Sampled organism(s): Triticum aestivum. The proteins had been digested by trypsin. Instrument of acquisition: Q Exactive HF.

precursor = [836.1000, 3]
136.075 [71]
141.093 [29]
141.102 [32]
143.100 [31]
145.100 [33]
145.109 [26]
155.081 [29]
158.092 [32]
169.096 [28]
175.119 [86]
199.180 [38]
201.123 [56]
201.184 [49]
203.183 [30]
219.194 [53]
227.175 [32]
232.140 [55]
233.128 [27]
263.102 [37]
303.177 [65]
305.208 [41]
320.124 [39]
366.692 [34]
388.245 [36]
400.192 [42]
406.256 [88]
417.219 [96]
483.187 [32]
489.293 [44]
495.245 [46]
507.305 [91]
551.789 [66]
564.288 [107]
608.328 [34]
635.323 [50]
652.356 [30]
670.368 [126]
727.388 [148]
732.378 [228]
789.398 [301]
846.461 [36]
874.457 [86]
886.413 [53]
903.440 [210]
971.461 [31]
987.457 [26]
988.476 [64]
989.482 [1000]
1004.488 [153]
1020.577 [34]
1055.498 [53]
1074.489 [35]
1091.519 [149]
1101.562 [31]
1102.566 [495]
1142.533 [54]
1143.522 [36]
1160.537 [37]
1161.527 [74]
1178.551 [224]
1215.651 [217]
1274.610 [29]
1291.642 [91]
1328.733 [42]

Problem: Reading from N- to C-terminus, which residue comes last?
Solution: Arginine, symbol R.

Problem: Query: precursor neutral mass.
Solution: It comes to 2505.278 Da, via (m/z − 1.00728) × 3.

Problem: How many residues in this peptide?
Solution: 21 residues.

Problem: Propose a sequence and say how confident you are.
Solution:
  [+304.2054]-TTYGFDILLSSTNGPAFNAGR	confident, 99%

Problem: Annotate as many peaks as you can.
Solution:
* 136.075 = imm Y
* 141.102 = PA-CO internal
* 155.081 = GP internal
* 158.092 = y_1-NH3
* 169.096 = PA internal
* 175.119 = y_1
* 199.180 = IL-CO internal
* 201.123 = LS internal
* 227.175 = IL internal
* 232.140 = y_2
* 263.102 = FD internal
* 303.177 = y_3
* 320.124 = GFD internal
* 366.692 = y_7²⁺
* 400.192 = y_4-NH3
* 406.256 = b_1
* 417.219 = y_4
* 483.187 = YGFD internal
* 489.293 = b_2-H2O
* 507.305 = b_2
* 564.288 = y_5
* 635.323 = y_6
* 652.356 = b_3-H2O
* 670.368 = b_3
* 727.388 = b_4
* 732.378 = y_7
* 789.398 = y_8
* 846.461 = a_5
* 874.457 = b_5
* 886.413 = y_9-NH3
* 903.440 = y_9
* 987.457 = y_10-NH3
* 989.482 = b_6
* 1004.488 = y_10
* 1074.489 = y_11-NH3
* 1091.519 = y_11
* 1102.566 = b_7
* 1160.537 = y_12-H2O
* 1161.527 = y_12-NH3
* 1178.551 = y_12
* 1215.651 = b_8
* 1274.610 = y_13-NH3
* 1291.642 = y_13
* 1328.733 = b_9

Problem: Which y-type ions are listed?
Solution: y1, y2, y3, y4, y5, y6, y7, y8, y9, y10, y11, y12 and y13.

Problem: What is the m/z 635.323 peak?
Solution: For m/z 635.323, the assignment is y_6: the last 6 residues (AFNAGR), charge 1+.